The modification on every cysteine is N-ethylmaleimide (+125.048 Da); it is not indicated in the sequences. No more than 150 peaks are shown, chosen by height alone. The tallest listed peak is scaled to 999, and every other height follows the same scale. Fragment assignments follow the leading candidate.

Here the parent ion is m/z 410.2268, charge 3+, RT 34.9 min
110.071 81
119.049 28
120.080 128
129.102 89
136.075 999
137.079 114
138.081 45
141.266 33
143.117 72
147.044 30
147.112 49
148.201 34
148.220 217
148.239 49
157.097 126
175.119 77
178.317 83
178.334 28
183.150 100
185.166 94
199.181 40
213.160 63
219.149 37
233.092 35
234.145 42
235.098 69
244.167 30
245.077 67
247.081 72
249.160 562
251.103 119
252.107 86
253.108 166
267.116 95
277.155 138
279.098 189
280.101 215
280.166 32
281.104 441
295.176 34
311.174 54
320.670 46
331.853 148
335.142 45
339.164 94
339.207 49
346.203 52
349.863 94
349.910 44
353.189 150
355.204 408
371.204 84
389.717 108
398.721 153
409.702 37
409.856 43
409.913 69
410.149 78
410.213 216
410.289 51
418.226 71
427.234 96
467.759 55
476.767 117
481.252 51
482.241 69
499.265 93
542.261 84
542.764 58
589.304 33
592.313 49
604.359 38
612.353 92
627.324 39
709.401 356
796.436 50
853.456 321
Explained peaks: y1 +K 147.112, y2 +S 234.145, y3 +H 371.204, y4 +Q 499.265, y5 +I 612.353, y6 +P 709.401, y6++ 355.204, y7 +S 796.436, y7++ 398.721, y8 +G 853.456, y8++ 427.234, y9++ +V 476.767, b2 +YL 277.155, y1-H2O 129.102, y4-H2O 481.252, y4-NH3 482.241, y6-H2O++ 346.203, y7-H2O++ 389.717, y8-H2O++ 418.226, y9-H2O++ 467.759, a2 249.160, internal-VG 157.097, internal-LV-CO 185.166, internal-LV 213.160, imm H 110.071, imm Y 136.075, imm Y isotope 137.079
Peptide call: YLVGSPIQHSK (prob. 0.99)
Theoretical neutral mass: 1227.6612 Da
Source protein: Pentafunctional AROM polypeptide (FGENESH: predicted gene_5.443, A0A0K3CEP5)
Observed mass: 1227.659 Da
Specificity: one end was not made by the enzyme

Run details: The study covers Yarrowia lipolytica and Rhodotorula toruloides. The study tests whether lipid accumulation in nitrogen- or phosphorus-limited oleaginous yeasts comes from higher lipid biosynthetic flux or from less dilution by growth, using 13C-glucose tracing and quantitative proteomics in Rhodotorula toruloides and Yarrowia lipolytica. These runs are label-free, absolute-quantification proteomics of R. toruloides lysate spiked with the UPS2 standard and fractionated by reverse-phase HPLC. Experimental condition: strain: IFO0880; material: cells; method: label-free data-dependent acquisition, Orbitrap Fusion Lumos. Digestion protease: trypsin. Fragment ions were generated by HCD.